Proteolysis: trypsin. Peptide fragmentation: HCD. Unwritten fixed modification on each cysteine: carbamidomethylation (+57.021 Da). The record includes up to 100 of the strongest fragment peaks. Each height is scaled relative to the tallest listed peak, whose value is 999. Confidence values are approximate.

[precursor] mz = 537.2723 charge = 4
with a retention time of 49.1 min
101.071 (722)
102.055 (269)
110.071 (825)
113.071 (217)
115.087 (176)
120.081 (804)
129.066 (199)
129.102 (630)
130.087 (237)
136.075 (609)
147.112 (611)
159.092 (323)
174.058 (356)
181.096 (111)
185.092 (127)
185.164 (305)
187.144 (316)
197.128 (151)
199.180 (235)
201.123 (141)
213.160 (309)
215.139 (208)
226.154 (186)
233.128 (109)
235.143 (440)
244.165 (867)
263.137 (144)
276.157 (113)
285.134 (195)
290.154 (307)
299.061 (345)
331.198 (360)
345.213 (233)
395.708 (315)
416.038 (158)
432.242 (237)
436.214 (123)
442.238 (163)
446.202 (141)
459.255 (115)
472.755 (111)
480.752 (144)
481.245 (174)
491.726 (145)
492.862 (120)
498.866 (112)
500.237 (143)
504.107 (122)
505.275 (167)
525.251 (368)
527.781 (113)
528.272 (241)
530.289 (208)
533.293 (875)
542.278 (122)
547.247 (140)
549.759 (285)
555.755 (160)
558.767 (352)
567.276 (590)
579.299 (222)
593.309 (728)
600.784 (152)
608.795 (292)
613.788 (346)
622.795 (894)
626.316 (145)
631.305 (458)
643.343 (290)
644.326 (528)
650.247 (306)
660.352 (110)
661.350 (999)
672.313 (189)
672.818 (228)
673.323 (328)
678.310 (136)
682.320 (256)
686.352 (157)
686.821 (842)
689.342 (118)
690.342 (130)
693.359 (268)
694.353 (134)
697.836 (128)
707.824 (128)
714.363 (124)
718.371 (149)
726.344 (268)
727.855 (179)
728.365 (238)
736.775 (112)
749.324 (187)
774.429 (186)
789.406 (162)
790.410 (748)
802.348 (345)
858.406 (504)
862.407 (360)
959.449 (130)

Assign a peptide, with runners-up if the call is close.
VYWHREGSTQQLQTTSPK (almost certain)

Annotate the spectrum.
[(147.112, "y1"), (244.165, "y2"), (331.198, "y3"), (432.242, "y4"), (533.293, "y5"), (661.350, "y6"), (774.429, "y7"), (263.137, "b2"), (436.214, "b6++"), (558.767, "b9++"), (622.795, "b10++"), (686.821, "b11++"), (129.102, "y1-H2O"), (130.087, "y1-NH3"), (226.154, "y2-H2O"), (643.343, "y6-H2O"), (644.326, "y6-NH3"), (549.759, "b9-H2O++"), (613.788, "b10-H2O++"), (678.310, "b11-NH3++"), (235.143, "a2"), (101.071, "imm Q"), (102.055, "imm E"), (110.071, "imm H"), (136.075, "imm Y"), (159.092, "imm W")]

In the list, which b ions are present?
b2, b6, b9, b10 and b11.

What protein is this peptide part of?
RNA-binding protein 26 (RBM26, Q5T8P6), residues 601 to 618.

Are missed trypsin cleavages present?
Yes, 1: after R5.